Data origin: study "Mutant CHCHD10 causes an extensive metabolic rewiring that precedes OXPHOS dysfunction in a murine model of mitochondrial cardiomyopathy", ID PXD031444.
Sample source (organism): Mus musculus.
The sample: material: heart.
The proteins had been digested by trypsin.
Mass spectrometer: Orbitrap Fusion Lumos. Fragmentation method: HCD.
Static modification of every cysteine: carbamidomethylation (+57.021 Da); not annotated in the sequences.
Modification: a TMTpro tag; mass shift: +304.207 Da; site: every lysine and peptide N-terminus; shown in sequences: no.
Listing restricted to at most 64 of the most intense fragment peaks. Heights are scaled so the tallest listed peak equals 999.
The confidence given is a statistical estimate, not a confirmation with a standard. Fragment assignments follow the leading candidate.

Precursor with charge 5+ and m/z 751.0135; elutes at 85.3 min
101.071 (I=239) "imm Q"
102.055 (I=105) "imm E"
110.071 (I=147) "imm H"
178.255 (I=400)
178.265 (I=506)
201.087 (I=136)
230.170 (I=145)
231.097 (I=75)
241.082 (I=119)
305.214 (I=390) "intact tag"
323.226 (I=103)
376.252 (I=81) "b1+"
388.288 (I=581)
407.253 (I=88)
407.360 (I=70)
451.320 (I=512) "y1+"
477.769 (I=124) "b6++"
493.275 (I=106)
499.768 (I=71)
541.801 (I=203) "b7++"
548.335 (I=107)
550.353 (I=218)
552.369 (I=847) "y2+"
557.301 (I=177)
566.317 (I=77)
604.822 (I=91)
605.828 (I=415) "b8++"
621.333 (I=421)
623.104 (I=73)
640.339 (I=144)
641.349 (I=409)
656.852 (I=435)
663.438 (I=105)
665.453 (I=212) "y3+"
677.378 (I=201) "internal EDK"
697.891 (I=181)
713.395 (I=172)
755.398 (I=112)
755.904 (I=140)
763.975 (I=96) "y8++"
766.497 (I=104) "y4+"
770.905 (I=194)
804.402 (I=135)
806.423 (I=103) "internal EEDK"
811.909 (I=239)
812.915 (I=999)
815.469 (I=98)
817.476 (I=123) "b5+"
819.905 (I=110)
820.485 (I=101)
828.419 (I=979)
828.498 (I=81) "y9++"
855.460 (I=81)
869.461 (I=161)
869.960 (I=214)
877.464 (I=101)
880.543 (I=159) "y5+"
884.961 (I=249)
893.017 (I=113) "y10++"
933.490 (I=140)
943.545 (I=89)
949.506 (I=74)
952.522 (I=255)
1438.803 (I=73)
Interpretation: ALQEAHQQTLDDLQAEEDKVNTLTK, high
Modifications: only the fixed ones
Chemical formula: C143[13C]21H271N37[15N]6O55
Monoisotopic mass: 3750.0257 Da
Intensity explained: 31%
Backbone bonds with an ion: 13 of 24
Precursor neutral mass: 3750.031 Da
Residues whose order the peaks leave open: L2-A5, T9-A15, D18-V20